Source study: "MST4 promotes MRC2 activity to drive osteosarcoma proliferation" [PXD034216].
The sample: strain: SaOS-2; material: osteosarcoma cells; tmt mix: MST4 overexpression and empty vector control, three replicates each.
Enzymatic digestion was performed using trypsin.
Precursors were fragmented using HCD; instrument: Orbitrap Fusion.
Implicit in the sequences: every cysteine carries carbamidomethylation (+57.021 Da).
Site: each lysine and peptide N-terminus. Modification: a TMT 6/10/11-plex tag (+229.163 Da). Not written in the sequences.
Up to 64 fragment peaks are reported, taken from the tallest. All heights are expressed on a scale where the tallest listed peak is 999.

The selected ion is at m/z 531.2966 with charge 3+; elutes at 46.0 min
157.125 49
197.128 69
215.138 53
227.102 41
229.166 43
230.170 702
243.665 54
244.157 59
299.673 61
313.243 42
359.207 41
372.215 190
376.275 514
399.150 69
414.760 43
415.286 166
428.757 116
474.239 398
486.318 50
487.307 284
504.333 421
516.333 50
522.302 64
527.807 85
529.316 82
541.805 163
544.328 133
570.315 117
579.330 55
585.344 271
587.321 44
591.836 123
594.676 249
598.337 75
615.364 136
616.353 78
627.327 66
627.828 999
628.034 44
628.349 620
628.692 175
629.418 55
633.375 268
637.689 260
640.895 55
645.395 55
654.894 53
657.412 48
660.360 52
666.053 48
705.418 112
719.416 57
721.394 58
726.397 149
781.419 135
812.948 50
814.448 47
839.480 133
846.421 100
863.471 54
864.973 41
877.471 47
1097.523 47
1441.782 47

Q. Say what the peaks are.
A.
| m/z | ion |
|---|---|
| 376.275 | y1 |
| 504.333 | y2 |
| 633.375 | y3 |
| 529.316 | b3 |
| 660.360 | b4 |
| 846.421 | b6 |
| 487.307 | y2-NH3 |
| 244.157 | y2-NH3^2 |
| 615.364 | y3-H2O |
| 616.353 | y3-NH3 |
| 230.170 | whole tag |

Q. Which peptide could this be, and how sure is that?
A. DLAMADLEQK (0.99)

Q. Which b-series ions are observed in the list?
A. b3, b4 and b6.

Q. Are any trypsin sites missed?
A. No missed sites.

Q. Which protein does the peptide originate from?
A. TNF receptor-associated factor 2 (TRAF2, Q12933), residues 332 to 341.

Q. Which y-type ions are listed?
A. y1, y2 and y3.